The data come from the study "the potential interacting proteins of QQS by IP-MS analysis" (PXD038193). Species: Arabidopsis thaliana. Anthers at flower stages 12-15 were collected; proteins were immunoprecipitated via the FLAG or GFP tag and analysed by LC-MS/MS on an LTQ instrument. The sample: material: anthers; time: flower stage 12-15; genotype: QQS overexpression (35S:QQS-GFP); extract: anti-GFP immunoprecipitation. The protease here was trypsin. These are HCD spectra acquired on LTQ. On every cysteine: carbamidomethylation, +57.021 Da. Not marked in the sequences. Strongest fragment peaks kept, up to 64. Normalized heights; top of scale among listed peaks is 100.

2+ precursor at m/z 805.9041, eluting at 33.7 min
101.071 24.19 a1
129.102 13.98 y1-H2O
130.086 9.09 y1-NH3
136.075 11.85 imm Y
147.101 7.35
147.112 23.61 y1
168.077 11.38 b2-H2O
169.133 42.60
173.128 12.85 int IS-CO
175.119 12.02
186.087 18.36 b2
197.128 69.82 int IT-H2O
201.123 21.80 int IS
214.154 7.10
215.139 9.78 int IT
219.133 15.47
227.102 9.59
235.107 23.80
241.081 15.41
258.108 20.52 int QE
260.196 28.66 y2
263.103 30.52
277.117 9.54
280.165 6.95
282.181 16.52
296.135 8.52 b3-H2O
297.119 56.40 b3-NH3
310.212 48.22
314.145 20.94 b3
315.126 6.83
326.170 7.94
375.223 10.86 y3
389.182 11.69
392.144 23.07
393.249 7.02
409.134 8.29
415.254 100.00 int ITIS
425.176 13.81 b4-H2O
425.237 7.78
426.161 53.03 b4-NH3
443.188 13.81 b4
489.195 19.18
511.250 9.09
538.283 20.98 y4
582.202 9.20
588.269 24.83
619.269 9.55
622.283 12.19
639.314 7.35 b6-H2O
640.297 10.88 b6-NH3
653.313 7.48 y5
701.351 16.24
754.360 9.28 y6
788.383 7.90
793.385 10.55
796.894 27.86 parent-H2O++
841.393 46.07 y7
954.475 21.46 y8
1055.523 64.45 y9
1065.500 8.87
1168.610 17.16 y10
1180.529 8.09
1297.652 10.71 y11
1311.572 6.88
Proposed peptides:
1. QGQEITISTDYDLK, probability 90%
Modifications: none; Molecular formula: C69H111N17O27; Calculated monoisotopic mass: 1609.7835 Da; Precursor error: +6.3 ppm; Precursor neutral mass: 1609.794 Da; Order not shown by the fragments: Q1-G2